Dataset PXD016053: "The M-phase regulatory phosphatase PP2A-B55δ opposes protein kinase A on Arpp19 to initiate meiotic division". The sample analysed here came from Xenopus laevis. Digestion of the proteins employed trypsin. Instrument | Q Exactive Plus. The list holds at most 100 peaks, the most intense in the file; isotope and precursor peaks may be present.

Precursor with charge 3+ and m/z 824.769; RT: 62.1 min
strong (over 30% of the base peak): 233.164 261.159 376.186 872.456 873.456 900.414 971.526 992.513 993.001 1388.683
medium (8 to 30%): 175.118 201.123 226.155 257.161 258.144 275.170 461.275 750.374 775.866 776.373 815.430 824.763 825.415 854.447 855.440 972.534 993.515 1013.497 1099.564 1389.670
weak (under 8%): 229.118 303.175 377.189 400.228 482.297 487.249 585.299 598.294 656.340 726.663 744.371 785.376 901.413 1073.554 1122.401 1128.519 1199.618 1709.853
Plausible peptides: {"FLDIPKMLDAEDIVGTARPDQK": "very high, 99%"}
Mods: none
Explained intensity: 65%
Backbone bonds with an ion: 11 of 21
Measured neutral mass: 2471.285 Da
Order not shown by the fragments: F1-L2, P5-D9, A10-E11, T16-R18, P19-D20, Q21-K22
Fragment assignments: 201.123 [internal LD-CO] | 226.155 [internal PK] | 229.118 [internal LD] | 233.164 [a(2)] | 257.161 [y(2)-H2O] | 258.144 [y(2)-NH3] | 261.159 [b(2)] | 275.170 [y(2)] | 376.186 [b(3)] | 377.189 [b(3) isotope] | 487.249 [y(4)] | 656.340 [y(12)-NH3++] | 815.430 [y(7)] | 824.763 [prec+++] | 854.447 [y(8)-H2O] | 855.440 [y(8)-NH3] | 872.456 [y(8)] | 873.456 [y(8) isotope] | 971.526 [y(9)] | 972.534 [y(9) isotope] | 992.513 [y(18)++] | 1073.554 [b(9)] | 1099.564 [b(20)++] | 1199.618 [y(11)] | 1388.683 [b(12)]